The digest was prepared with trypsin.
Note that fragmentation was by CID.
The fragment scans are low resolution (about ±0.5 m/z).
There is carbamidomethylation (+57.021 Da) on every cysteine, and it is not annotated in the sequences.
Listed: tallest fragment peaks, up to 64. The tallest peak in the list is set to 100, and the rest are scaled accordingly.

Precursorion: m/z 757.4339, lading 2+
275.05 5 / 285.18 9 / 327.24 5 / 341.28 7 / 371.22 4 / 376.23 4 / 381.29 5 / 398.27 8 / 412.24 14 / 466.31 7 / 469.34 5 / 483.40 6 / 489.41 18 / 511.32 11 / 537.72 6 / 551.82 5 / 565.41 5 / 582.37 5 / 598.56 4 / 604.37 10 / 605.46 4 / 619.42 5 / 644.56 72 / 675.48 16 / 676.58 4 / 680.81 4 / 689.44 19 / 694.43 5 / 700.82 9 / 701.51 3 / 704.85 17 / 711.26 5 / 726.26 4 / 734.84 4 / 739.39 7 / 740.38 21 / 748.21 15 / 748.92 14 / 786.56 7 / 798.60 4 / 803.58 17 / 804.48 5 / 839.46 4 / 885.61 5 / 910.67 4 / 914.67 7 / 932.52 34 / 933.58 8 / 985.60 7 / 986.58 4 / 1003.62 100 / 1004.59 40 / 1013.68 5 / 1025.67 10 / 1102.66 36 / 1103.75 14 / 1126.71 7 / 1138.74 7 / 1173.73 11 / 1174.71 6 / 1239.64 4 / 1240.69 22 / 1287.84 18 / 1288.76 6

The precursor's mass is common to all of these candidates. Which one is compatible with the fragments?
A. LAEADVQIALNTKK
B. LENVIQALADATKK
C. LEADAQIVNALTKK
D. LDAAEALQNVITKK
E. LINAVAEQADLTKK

Answer: E, LINAVAEQADLTKK.

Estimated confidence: 0.99
Assigned peaks:
376.23	y3
489.41	y4
604.37	y5
675.48	y6
803.58	y7
932.52	y8
1003.62	y9
1102.66	y10
1173.73	y11
1287.84	y12
644.56	y12^2
700.82	y13^2
341.28	b3
412.24	b4
511.32	b5
582.37	b6
839.46	b8
910.67	b9
1025.67	b10
1138.74	b11
1239.64	b12
786.56	y7-17
985.60	y9-18
565.41	b6-17
694.43	b7-17
483.40	a5
605.46	y5+i
676.58	y6+i
804.48	y7+i
933.58	y8+i
1004.59	y9+i
1103.75	y10+i
1174.71	y11+i
1288.76	y12+i